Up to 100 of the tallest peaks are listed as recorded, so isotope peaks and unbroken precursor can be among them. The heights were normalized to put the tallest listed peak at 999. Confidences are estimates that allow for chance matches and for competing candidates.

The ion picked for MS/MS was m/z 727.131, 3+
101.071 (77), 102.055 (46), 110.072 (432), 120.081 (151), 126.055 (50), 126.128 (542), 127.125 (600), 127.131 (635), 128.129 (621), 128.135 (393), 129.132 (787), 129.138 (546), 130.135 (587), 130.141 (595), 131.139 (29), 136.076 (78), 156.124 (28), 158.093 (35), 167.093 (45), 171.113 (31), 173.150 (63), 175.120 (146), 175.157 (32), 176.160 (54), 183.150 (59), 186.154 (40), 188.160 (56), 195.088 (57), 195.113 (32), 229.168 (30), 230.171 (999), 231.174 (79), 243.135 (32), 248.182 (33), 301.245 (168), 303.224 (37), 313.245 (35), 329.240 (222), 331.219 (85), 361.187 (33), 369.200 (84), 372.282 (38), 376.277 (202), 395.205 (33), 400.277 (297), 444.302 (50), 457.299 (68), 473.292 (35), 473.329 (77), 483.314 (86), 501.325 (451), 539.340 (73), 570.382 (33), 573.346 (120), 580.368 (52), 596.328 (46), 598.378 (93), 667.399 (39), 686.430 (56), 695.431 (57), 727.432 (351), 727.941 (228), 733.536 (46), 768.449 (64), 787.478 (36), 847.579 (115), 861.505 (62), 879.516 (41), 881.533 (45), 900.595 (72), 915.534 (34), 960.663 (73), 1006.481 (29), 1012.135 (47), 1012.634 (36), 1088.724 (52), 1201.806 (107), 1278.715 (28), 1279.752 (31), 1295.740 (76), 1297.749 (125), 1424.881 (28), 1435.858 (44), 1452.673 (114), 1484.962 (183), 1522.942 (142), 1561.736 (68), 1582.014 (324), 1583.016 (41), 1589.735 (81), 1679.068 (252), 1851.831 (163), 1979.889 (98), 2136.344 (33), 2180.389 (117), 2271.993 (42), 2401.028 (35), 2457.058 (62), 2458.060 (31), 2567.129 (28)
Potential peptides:
1. [+229.1629]-VATPPPSVLQLNK[+229.1629]K[+229.1629] - 0.99
Mods: a TMT 6/10/11-plex tag on the N-terminus, a TMT 6/10/11-plex tag on K13 and a TMT 6/10/11-plex tag on K14
Elemental formula: C92[13C]12H178N21[15N]3O25
Share of listed intensity explained: 67%
Bonds covered: 12 of 13
From protein: Tensin-3 (TNS3, Q68CZ2)
Protein positions: 1212-1225
Protein's organism: Homo sapiens
Order taken from the database: P6-S7
Annotation: imm Q at 101.071; reporter at 126.128; reporter at 127.125; reporter at 127.131; reporter at 128.129; reporter at 128.135; reporter at 129.132; reporter at 129.138; reporter at 130.135; reporter at 130.141; reporter at 131.139; intact tag at 230.171; intact tag 13C at 231.174; a1 at 301.245; b1 at 329.240; a2 at 372.282; y1 at 376.277; b2 at 400.277; a3 at 473.329; b3-H2O at 483.314; b3 at 501.325; a4 at 570.382; b4-H2O at 580.368; b4 at 598.378; b5 at 695.431; y2 at 733.536; y3 at 847.579; b7-H2O at 861.505; b7 at 879.516; y4 at 960.663; y5 at 1088.724; y6 at 1201.806; y9 at 1484.962; y10 at 1582.014; y10 13C at 1583.016; y11 at 1679.068

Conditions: The sample was taken from Homo sapiens. Recorded for this sample: strain: iPSC line with NKX2-1 GFP and SFTPC tdTomato reporters; material: iPSC-derived alveolar epithelial type 2 cells; genotype: doxycycline-inducible KRAS G12D in AAVS1; extract: whole proteome; tmt mix: doxycycline vs vehicle. Digestion of the proteins employed trypsin. The mass spectrometer was Q Exactive HF-X. Processing: isotope clusters collapsed and converted to charge 1; other peaks left as measured.